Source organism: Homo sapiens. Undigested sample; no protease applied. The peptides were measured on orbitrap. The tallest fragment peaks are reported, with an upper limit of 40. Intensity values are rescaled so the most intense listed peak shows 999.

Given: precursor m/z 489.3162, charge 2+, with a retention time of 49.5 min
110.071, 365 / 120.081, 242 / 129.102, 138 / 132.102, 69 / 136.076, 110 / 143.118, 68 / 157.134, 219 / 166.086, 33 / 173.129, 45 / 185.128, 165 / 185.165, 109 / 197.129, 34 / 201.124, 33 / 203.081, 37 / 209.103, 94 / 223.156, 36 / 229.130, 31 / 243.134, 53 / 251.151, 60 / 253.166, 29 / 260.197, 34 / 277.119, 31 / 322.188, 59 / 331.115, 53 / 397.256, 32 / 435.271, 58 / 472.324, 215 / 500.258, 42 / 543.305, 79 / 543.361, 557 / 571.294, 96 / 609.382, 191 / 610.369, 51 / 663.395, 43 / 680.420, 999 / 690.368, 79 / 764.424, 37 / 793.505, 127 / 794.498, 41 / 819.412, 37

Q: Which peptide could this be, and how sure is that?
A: ALIHAILRA (99%)

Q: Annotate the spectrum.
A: imm H 110.07, a2 157.13, b2 185.13, internal HA 209.10, internal IH-CO 223.16, y2-NH3 229.13, internal IH 251.15, internal IHA 322.19, y7^2 397.26, b4 435.27, y4 472.32, y5 543.36, y6-NH3 663.40, y6 680.42, y7 793.51